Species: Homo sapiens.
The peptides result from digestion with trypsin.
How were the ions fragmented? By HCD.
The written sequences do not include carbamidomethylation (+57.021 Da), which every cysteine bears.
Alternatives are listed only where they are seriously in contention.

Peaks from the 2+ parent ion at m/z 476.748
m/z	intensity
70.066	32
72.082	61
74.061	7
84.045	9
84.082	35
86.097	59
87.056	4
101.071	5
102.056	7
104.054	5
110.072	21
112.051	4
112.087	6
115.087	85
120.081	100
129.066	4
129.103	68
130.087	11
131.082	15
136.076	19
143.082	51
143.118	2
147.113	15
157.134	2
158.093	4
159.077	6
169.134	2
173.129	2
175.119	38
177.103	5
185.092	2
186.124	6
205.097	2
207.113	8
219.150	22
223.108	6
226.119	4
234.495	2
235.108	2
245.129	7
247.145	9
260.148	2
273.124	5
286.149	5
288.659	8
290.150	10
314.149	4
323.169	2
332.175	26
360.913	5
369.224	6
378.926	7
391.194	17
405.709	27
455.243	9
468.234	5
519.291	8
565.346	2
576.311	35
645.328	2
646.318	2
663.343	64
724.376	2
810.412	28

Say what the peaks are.
- y1, 175.119
- y3, 391.194
- y4, 519.291
- y4 2+, 260.148
- y5, 576.311
- y5 2+, 288.659
- y6, 663.343
- y6 2+, 332.175
- y7, 810.412
- y7 2+, 405.709
- b1, 143.082
- b2, 290.150
- y1-NH3, 158.093
- y2-H2O, 286.149
- y6-H2O, 645.328
- y6-NH3, 646.318
- y6-H2O 2+, 323.169
- a1, 115.087
- precursor-NH3 2+, 468.234
- int GK, 186.124
- int FS-CO, 207.113
- int FS, 235.108
- V immonium, 72.082
- E-H2O immonium, 84.045
- K-NH3 immonium, 84.082
- E immonium, 102.056
- R-NH3 immonium, 112.087
- F immonium, 120.081

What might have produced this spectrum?
[Carbamyl]-VFSGKSER
Conf.: high, 99%

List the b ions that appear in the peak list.
b1 and b2.

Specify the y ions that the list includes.
y1, y3, y4, y5, y6 and y7.